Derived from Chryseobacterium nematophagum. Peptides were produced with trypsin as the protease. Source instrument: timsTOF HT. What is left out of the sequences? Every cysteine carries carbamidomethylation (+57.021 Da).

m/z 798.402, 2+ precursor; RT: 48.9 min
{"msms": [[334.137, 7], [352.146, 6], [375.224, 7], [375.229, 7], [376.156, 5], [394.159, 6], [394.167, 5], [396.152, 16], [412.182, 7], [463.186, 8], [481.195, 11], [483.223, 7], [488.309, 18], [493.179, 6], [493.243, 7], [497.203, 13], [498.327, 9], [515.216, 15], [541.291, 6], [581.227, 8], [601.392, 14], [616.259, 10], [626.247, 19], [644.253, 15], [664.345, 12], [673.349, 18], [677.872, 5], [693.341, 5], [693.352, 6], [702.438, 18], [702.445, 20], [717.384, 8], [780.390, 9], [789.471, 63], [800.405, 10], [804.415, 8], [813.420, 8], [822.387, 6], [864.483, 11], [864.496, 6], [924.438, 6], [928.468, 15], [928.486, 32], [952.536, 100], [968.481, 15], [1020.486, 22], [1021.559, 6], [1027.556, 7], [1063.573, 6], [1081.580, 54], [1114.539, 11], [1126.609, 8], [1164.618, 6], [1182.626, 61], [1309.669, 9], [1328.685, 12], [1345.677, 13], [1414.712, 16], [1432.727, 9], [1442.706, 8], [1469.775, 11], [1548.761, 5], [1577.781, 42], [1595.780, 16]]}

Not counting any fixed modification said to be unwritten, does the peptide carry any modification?
Negative.

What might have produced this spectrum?
YSYTEYSTLLDIK (confident)

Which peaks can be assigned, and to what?
y3 (375.224); y4 (488.309); y5 (601.392); y6 (702.438); y7 (789.471); y8 (952.536); y9 (1081.580); y9²⁺ (541.291); y10 (1182.626); y11 (1345.677); y11²⁺ (673.349); y12 (1432.727); b4 (515.216); b5 (644.253); y9-H2O (1063.573); y10-H2O (1164.618); y11-H2O²⁺ (664.345); y12-H2O (1414.712); b3-H2O (396.152); b4-H2O (497.203); b5-H2O (626.247); a5 (616.259); parent (1595.780); internal-YTE (394.159); internal-SYTE (481.195)